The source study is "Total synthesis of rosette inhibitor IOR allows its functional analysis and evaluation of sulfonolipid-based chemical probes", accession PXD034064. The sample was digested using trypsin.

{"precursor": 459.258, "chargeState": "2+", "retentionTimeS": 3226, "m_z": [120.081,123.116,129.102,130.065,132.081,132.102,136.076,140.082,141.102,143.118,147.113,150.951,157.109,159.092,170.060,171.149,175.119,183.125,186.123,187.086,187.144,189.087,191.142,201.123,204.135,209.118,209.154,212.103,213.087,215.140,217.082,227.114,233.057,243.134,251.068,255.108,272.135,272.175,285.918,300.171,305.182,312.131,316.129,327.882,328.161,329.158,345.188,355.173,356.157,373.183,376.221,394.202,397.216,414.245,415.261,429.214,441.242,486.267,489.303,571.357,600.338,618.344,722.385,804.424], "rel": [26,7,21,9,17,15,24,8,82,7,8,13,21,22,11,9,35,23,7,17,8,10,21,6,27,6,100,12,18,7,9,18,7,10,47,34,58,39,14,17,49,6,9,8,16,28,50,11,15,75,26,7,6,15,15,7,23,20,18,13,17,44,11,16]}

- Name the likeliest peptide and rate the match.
  LWEIATGK - confident, 99%

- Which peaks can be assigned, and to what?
  305.182 -> y3, 618.344 -> y6, 272.175 -> a2, 204.135 -> y2, 376.221 -> y4, 159.092 -> immonium W, 129.102 -> y1-H2O, 489.303 -> y5, 600.338 -> y6-H2O, 300.171 -> b2, 804.424 -> y7, 147.113 -> y1, 429.214 -> b3, 394.202 -> y7-NH3^2, 186.123 -> y2-H2O

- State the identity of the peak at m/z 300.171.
  You are looking at b2 at m/z 300.171, which corresponds to the first 2 residues (LW), charge 1+.

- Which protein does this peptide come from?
  Guanine nucleotide binding protein (PTSG_01790, F2TYZ1, Salpingoeca rosetta), residues 90 to 97.

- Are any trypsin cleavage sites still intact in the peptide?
  No, none.